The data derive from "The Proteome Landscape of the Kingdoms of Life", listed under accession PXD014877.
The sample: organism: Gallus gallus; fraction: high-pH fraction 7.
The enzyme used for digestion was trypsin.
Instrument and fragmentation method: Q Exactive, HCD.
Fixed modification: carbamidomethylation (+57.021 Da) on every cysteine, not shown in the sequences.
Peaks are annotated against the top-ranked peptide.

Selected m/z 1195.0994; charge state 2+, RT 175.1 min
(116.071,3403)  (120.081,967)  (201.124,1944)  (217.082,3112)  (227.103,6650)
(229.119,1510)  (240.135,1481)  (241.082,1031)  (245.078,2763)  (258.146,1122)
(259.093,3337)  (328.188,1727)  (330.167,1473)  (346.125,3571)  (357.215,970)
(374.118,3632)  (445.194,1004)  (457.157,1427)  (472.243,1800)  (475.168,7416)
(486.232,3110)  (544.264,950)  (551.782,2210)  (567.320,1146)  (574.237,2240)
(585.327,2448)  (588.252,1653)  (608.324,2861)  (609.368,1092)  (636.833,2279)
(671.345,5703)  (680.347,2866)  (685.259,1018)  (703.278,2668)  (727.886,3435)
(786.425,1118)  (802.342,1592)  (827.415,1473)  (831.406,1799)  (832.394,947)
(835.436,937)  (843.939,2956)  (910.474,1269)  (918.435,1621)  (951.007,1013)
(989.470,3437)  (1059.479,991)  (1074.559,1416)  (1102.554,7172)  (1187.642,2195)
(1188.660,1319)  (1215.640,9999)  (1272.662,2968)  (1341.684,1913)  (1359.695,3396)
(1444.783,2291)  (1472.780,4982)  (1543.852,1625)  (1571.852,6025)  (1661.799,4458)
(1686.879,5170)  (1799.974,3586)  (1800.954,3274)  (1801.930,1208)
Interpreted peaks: 116.071 -> y1+ +P, 486.232 -> b4+, 831.406 -> b7+ +PTF, 918.435 -> b8+ +S, 989.470 -> b9+ +A, 1102.554 -> b10+ +L, 1215.640 -> b11+ +L, 608.324 -> b11++, 1272.662 -> b12+ +G, 636.833 -> b12++, 1359.695 -> b13+ +S, 680.347 -> b13++, 1472.780 -> b14+ +I, 1571.852 -> b15+ +V, 786.425 -> b15++, 1686.879 -> b16+ +D, 843.939 -> b16++, 1799.974 -> b17+ +I, 951.007 -> b18++ +T, 227.103 -> y2-H2O+, 1341.684 -> b13-H2O+, 671.345 -> b13-H2O++, 727.886 -> b14-H2O++, 835.436 -> b16-NH3++, 1074.559 -> a10+, 1187.642 -> a11+, 1444.783 -> a14+, 1543.852 -> a15+, 201.124 -> int SI, 217.082 -> int TD, 229.119 -> int DI, 240.135 -> int LGS-H2O, 241.082 -> int EE-H2O, 245.078 -> int DE, 258.146 -> int LGS, 259.093 -> int EE, 328.188 -> int IVD, 330.167 -> int DIT, 346.125 -> int TDE, 357.215 -> int GSIV, 374.118 -> int DEE, 445.194 -> int DITD, 475.168 -> int TDEE, 120.081 -> imm(F)
Best candidate: AEERPTFSALLGSIVDITDEEP (highly likely)
Mods: none; Chemical formula: C104H165N25O39; Calculated monoisotopic mass: 2388.1697 Da; Precursor mass error: +6.1 ppm; Intensity explained: 79%; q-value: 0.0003; Observed mass: 2388.184 Da